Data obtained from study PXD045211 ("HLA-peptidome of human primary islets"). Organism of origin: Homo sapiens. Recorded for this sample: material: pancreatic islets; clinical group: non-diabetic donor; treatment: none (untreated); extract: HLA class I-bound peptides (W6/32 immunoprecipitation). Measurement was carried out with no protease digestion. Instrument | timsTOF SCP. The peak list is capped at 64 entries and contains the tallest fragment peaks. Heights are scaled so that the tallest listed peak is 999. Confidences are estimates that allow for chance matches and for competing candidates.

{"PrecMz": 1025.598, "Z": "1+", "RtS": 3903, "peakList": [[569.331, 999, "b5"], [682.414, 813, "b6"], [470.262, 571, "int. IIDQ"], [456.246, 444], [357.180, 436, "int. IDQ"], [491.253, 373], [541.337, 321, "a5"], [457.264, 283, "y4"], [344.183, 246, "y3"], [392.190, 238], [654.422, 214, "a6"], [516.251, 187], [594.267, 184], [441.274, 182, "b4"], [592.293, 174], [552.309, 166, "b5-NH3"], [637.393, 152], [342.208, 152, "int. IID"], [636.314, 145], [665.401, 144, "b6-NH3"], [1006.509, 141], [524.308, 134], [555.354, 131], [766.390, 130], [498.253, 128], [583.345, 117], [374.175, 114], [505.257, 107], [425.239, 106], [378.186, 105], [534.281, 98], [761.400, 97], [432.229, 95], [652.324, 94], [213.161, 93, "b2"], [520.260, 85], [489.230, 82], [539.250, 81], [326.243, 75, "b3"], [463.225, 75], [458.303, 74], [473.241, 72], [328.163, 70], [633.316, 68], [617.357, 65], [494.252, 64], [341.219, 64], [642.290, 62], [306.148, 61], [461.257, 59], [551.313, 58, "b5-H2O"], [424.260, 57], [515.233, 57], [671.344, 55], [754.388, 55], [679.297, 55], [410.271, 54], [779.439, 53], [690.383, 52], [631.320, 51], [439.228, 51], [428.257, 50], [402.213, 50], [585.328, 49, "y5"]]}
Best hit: VIIDQLPDL (prob. 95%)
Modified residues: none
Chemical formula: C47H80N10O15
Monoisotopic mass: 1024.5805 Da
Share of listed intensity explained: 48%
Bonds covered: 5 of 8
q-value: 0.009